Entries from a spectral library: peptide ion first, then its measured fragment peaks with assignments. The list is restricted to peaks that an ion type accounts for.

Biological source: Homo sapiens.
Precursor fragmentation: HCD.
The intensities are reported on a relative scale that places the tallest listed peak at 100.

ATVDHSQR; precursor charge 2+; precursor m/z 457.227
110.071	12	imm. H
145.097	28	a2
155.081	7	b2-H2O
173.092	28	b2
173.128	19	internal TV-CO
175.119	18	y1
183.112	5	internal TV-H2O
201.123	6	internal TV
225.098	7	internal HS
253.092	10	internal DH
254.149	13	b3-H2O
255.131	5	y4-H2O(2+)
264.137	35	y4(2+)
303.177	9	y2
312.645	9	y5-H2O(2+)
316.150	5	internal TVD
321.651	28	y5(2+)
362.179	11	y6-H2O(2+)
371.185	40	y6(2+)
390.209	47	y3
412.703	11	y7-H2O(2+)
421.708	37	y7(2+)
448.221	24	precursor-H2O(2+)
509.258	5	y4-H2O
510.240	5	y4-NH3
527.268	96	y4
624.283	6	y5-H2O
625.268	6	y5-NH3
642.294	100	y5
723.350	4	y6-H2O
724.332	5	y6-NH3
741.361	53	y6
842.410	5	y7
Est. probability: 99%

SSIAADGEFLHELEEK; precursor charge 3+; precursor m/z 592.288
120.081	37	imm. F
129.102	100	y1-H2O
130.086	27	y1-NH3
147.077	38	a2
147.113	49	y1
175.071	39	b2
185.129	27	internal IA
187.071	24	internal AD
258.145	41	y2-H2O
270.145	73	b3-H2O
276.156	49	y2
302.098	31	internal DGE
518.283	30	y4
615.804	30	y10(2+)
647.325	35	y5
708.835	30	y12(2+)
744.354	29	y13(2+)
784.385	65	y6
897.466	30	y7
1044.535	43	y8
Est. probability: 99%